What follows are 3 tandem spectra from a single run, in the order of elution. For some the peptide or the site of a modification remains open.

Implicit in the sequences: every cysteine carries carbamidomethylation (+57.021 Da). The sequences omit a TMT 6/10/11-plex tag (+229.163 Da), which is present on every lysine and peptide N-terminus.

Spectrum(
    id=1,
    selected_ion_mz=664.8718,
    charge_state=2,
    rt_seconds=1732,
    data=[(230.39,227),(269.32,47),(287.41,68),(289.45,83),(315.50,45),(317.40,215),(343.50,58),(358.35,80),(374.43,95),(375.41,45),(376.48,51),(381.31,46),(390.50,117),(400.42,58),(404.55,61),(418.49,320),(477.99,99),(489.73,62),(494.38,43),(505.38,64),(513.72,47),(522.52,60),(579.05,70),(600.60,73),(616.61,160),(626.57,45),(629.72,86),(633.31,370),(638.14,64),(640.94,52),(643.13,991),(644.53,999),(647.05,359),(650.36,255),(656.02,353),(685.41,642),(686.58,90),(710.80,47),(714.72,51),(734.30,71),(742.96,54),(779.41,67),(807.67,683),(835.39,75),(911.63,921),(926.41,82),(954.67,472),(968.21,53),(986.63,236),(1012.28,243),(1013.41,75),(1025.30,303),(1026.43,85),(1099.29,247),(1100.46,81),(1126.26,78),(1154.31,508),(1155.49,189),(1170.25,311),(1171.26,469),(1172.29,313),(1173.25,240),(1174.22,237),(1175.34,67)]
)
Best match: unidentified
Neutral mass: 1327.729 Da

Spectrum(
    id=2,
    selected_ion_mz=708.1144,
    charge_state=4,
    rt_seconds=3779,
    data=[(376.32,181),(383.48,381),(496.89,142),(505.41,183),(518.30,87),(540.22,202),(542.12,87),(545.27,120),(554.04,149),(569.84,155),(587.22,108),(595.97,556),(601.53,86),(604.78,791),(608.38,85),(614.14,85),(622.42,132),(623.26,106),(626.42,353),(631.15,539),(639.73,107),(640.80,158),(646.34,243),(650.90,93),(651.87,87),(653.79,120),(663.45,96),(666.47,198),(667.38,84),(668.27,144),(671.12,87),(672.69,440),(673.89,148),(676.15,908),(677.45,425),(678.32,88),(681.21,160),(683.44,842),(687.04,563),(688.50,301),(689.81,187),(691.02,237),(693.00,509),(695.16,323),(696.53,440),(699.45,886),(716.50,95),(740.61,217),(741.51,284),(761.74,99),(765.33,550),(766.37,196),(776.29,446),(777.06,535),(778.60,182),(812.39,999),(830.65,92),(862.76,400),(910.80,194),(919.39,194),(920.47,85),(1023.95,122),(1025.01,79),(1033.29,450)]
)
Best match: not identified
Neutral mass: 2828.428 Da

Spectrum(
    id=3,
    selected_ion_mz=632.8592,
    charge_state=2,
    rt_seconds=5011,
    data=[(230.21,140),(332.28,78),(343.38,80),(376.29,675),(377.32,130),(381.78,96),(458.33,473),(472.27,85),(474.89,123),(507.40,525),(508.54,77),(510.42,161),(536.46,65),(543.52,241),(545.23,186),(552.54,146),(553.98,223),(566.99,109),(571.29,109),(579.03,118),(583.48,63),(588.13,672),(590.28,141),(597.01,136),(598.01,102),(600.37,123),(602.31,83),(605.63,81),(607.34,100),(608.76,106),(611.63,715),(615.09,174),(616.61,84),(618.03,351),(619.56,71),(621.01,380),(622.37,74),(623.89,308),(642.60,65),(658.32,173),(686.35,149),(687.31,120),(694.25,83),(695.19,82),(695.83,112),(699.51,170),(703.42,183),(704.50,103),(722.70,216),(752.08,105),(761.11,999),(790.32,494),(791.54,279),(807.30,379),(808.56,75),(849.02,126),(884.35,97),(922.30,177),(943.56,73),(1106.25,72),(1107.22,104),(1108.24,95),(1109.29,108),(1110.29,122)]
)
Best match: IDISPSTFR, 85%
Chemical formula: C54[13C]4H94N13[15N]O17
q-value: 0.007
Neutral mass: 1263.704 Da
Matched peaks:
b1	343.38
b2	458.33
y4	510.42
b3	571.29
y5-NH3	590.28
y5	607.34
p-H2O^2	623.89
b4	658.32
y6	694.25
y7	807.30
y8	922.30
b7	943.56

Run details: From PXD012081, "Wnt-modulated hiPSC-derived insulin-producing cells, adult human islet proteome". Sample from Homo sapiens. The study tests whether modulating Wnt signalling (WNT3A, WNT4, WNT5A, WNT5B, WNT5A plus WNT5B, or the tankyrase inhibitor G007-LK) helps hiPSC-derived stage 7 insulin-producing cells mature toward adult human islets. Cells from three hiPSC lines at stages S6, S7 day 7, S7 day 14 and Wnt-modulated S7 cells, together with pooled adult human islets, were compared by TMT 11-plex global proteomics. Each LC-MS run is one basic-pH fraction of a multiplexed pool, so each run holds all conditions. The protease here was trypsin. MS2 spectra: CID, acquired on Orbitrap Fusion. Fragments were measured at unit resolution, so match them within 0.5 m/z.